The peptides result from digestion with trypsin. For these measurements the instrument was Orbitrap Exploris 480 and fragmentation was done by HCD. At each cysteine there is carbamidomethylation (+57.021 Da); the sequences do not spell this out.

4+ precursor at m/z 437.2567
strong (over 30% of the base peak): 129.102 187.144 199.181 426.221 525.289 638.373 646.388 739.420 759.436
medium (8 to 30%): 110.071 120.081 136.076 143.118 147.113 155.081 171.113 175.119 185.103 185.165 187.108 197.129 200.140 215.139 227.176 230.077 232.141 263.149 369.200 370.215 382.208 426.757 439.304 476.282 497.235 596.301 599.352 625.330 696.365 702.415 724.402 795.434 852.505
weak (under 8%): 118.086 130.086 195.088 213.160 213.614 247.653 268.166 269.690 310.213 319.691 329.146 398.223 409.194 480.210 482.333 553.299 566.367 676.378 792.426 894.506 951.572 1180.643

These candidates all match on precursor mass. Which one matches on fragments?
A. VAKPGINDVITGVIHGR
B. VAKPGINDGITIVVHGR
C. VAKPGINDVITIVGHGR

The answer is C.

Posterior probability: 0.99
What each peak is: 525.289 y5 | 426.221 y4 | 739.420 y7 | 638.373 y6 | 187.144 internal IT-CO | 497.235 internal PGIND | 143.118 a2 | 852.505 y8 | 795.434 b8 | 171.113 b2 | 215.139 internal IT | 263.149 y5^2+ | 185.165 internal VI-CO | 110.071 H immonium | 370.215 y7^2+ | 175.119 y1 | 724.402 y14^2+ | 369.200 y3 | 155.081 internal PG | 200.140 internal AK | 232.141 y2 | 382.208 internal PGIN | 230.077 internal ND | 426.757 y8^2+ | 185.103 y3^2+ | 197.129 internal IT-H2O | 596.301 internal PGINDV | 329.146 internal NDV | 213.614 y4^2+ | 195.088 internal GH | 398.223 b8^2+ | 268.166 internal PGI | 319.691 y6^2+ | 894.506 b9 | 213.160 internal VI | 1180.643 y11 | 951.572 y9 | 566.367 b6 | 409.194 y4-NH3